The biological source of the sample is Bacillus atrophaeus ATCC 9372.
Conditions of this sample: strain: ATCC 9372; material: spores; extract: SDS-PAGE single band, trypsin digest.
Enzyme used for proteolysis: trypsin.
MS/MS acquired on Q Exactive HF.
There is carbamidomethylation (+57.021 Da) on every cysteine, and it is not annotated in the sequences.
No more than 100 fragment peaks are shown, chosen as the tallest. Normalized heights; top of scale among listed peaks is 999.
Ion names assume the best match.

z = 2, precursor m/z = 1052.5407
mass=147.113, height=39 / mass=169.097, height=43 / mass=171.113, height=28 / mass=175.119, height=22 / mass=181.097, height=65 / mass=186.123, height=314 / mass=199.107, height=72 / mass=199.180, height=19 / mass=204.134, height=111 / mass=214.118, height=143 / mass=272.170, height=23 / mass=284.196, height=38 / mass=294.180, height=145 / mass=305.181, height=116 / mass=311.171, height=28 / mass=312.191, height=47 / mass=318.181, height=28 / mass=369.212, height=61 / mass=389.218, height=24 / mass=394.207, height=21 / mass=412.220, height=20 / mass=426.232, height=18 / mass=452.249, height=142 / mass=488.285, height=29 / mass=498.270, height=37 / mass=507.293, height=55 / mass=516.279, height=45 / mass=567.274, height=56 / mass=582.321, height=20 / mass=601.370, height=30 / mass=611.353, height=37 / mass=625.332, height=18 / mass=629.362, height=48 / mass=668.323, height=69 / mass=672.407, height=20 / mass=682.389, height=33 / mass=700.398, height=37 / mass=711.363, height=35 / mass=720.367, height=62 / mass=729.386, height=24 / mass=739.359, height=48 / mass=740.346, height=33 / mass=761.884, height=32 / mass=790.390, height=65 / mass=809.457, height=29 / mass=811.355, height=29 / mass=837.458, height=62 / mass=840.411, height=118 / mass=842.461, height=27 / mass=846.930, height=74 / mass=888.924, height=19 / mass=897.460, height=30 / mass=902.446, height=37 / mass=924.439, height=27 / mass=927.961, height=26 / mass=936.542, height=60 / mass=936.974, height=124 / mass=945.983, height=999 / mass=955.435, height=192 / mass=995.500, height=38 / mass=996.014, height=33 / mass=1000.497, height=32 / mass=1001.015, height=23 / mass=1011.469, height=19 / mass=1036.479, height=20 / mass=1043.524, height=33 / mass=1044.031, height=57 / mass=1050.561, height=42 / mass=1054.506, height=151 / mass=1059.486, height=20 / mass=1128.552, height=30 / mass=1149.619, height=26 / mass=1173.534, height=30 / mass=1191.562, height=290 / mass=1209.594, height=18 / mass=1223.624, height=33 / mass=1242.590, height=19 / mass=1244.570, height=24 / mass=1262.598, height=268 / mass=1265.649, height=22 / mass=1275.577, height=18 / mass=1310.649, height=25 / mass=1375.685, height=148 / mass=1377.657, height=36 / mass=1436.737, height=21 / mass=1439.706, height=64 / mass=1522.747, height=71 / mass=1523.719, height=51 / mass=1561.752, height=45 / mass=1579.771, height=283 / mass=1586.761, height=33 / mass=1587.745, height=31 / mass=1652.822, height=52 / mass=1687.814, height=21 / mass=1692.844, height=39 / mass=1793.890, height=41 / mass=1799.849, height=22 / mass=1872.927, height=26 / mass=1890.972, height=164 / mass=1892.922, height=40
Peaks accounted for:
147.113,y1
171.113,int. IG
181.097,int. PT-H2O
186.123,a2
199.107,int. PT
204.134,y2
214.118,b2
294.180,int. PTI-H2O
305.181,y3
311.171,b3
312.191,int. PTI
318.181,int. IGF
369.212,int. PTIG
389.218,int. GFLA
394.207,b4-H2O
412.220,b4
452.249,y4
507.293,b5-H2O
516.279,int. PTIGF
567.274,y5
582.321,b6
629.362,int. PTIGFL
668.323,y6
729.386,b7
739.359,y7
761.884,y14++
790.390,y15++
840.411,y8
846.930,y16++
897.460,y17++
936.974,y18-H2O++
945.983,y18++
955.435,y9
995.500,y19++
1036.479,y10-H2O
1043.524,parent-H2O++
1044.031,parent-NH3++
1050.561,b10
1054.506,y10
1173.534,y11-H2O
1191.562,y11
1244.570,y12-H2O
1262.598,y12
1375.685,y13
1436.737,b14
1522.747,y14
1561.752,y15-H2O
1579.771,y15
1652.822,b16
1692.844,y16
1793.890,y17
1872.927,y18-H2O
1890.972,y18
Assignment: NVPTIGFLAHVDTATDFTGK
Assignment confidence: very strong
Lower-ranked matches: none in contention
Modifications: none; Calculated monoisotopic mass: 2103.0637 Da; Error: +1.5 ppm; Explained intensity: 78%; Bond coverage: 19 of 19; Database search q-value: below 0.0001; Protein: Peptidase T (pepT, A0ABM5M2F4); Species: Bacillus atrophaeus; Order not fixed by the main ion series: none